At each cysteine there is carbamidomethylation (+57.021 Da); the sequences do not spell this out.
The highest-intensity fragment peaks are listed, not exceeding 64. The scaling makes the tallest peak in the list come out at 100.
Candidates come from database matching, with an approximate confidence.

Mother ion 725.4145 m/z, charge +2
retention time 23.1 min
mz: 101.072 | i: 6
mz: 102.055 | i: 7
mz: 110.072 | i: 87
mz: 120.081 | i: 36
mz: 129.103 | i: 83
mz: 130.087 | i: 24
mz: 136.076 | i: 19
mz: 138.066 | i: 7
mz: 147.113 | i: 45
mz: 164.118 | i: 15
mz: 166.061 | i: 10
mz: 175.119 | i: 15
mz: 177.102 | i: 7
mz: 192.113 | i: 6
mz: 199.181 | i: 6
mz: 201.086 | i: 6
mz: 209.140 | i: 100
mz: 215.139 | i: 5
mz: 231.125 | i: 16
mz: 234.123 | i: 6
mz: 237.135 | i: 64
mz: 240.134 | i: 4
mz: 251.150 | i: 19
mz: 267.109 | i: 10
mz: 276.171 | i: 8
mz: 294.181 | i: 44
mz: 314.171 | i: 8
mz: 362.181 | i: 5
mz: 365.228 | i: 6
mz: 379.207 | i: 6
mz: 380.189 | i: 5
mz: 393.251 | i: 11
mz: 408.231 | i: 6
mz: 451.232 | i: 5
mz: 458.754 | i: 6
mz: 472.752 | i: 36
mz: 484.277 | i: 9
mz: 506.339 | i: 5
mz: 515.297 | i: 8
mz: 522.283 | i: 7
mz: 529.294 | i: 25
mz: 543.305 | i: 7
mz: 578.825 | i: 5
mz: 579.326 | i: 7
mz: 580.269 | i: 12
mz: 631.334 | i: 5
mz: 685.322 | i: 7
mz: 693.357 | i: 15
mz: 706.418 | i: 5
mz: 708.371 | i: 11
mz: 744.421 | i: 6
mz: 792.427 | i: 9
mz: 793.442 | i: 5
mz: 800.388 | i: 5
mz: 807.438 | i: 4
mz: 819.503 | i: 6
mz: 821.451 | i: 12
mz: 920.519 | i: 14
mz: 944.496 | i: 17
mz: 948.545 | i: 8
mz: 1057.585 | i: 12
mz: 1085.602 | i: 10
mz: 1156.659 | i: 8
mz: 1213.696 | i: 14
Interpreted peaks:
a2: 209.140
imm H: 110.072
y1-H2O: 129.103
b2: 237.135
y1: 147.113
y2: 294.181
b8++: 472.752
imm F: 120.081
b9++: 529.294
y1-NH3: 130.087
b8: 944.496
y10: 1213.696
b9: 1057.585
y3: 393.251
y9: 1085.602
HE internal: 267.109
b4-H2O: 484.277
b10: 1156.659
ELA internal: 314.171
y2-H2O: 276.171
y8: 948.545
y9++: 543.305
imm E: 102.055
y7: 819.503
b6: 744.421
AE internal: 201.086
b7++: 408.231
b3: 365.228
y4: 506.339
b5: 631.334
y6: 706.418
HELA internal: 451.232
b10++: 578.825
Best hit: HVKHELAEIVFK
Est. probability: 99%
Chemical formula: C68H108N18O17; Mass error: +0.3 ppm; Intensity explained: 72%; Bond coverage: 10 of 11; Organism: Homo sapiens; Observed mass: 1448.814 Da

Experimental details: The sample was sourced from Homo sapiens. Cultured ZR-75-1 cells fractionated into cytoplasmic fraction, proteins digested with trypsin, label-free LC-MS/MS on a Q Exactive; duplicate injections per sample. The sample: strain: ZR-75-1; material: cultured breast cancer cells; health: breast carcinoma cell line; method: label-free LC-MS/MS, Q Exactive. Enzyme: trypsin. Precursors were fragmented using HCD.